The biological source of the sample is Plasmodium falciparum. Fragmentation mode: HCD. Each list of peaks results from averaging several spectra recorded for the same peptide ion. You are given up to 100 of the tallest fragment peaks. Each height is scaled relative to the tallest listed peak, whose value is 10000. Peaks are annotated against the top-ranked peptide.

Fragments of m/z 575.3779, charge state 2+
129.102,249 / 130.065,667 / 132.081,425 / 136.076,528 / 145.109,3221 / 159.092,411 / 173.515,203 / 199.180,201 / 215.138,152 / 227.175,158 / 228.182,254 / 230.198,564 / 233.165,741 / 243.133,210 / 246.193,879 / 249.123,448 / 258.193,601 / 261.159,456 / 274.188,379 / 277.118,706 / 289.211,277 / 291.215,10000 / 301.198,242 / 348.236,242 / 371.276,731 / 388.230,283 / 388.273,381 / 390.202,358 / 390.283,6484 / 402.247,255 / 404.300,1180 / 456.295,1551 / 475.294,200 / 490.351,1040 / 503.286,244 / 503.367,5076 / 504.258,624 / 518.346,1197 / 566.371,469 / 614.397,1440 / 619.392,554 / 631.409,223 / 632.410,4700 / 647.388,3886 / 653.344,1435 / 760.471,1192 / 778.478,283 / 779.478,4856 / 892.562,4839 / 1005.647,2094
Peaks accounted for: 291.215 = y(1) +K[iTRAQ4plex], 390.283 = y(2) +V, 503.367 = y(3) +L, 632.410 = y(4) +E, 779.478 = y(5) +F, 892.562 = y(6) +L, 258.193 = b(1) +[iTRAQ4plex]-I, 371.276 = b(2) +L, 518.346 = b(3) +F, 647.388 = b(4) +E, 760.471 = b(5) +L, 274.188 = y(1)-NH3, 614.397 = y(4)-H2O, 230.198 = a(1), 490.351 = a(3), 619.392 = a(4), 566.371 = parent-H2O++, 215.138 = int. EL-CO, 233.165 = int. LF-CO, 243.133 = int. EL, 249.123 = int. FE-CO, 261.159 = int. LF, 277.118 = int. FE, 390.202 = int. LFE, 503.286 = int. LFEL, 145.109 = intact tag
Putative IDs:
1. [iTRAQ4plex]-ILFELVK[iTRAQ4plex] (almost certain)
Order not shown by the fragments: none